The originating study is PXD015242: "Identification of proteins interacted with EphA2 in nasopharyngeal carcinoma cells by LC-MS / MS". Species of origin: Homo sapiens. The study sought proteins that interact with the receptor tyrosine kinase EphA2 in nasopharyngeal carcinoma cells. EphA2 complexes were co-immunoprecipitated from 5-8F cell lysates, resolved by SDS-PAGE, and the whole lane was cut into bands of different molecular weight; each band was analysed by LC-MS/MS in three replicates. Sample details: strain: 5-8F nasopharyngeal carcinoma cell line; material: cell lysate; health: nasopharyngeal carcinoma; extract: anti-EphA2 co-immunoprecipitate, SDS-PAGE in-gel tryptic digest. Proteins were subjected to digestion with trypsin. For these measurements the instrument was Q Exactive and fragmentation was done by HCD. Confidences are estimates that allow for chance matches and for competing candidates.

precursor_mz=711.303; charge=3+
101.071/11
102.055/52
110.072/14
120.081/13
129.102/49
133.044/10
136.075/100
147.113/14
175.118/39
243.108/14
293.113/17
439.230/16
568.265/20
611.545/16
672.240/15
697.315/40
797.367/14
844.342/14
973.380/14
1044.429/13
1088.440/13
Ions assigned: 175.12 is y1 +R, 439.23 is y3 +TY, 568.27 is y4 +E, 697.32 is y5 +E, 844.34 is y6 +M[Oxidation], 973.38 is y7 +E, 1044.43 is y8 +A, 1088.44 is b8, 293.11 is internal EY, 102.06 is imm E, 136.08 is imm Y
Sequences that fit: {"KVM[Oxidation]EYEYEAEM[Oxidation]EETYR": 0.90}
Theoretical neutral mass: 2130.8762 Da
Bonds covered: 7 of 15